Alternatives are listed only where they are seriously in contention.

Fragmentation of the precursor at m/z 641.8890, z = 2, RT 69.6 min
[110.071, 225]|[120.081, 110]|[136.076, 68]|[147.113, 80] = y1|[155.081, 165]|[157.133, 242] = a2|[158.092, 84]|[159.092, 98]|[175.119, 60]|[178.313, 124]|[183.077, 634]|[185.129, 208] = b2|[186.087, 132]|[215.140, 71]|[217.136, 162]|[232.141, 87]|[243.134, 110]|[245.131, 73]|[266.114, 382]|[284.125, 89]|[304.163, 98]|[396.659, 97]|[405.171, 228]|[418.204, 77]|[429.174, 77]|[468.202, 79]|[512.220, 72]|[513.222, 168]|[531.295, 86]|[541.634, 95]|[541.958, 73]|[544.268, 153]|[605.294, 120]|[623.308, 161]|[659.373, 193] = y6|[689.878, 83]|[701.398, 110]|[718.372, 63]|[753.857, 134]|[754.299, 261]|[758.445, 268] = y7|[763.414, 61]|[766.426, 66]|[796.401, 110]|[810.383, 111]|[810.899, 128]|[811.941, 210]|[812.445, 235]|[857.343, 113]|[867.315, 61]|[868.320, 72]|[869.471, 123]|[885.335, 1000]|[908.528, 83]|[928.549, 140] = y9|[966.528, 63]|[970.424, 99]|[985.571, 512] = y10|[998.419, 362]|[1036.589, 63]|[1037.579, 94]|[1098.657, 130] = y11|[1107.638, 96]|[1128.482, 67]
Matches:
#1 ALLGGLVAQEAIK (high, 99%)
Modified residues: none
Elemental formula: C58H103N15O17
Monoisotopic mass: 1281.7656 Da
Intensity explained: 18%
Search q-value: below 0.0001
Precursor neutral mass: 1281.763 Da
Peptide ends: one end was not made by the enzyme
Stretches of unproven order: A1-L2, G5-L6, A8-I12

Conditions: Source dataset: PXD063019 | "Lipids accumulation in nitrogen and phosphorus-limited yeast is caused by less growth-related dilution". Species listed for the study: Yarrowia lipolytica and Rhodotorula toruloides. Conditions of this sample: strain: IFO0880; material: cells; method: label-free data-dependent acquisition, Orbitrap Fusion Lumos. Protein digestion was performed with trypsin. Fragmentation: HCD.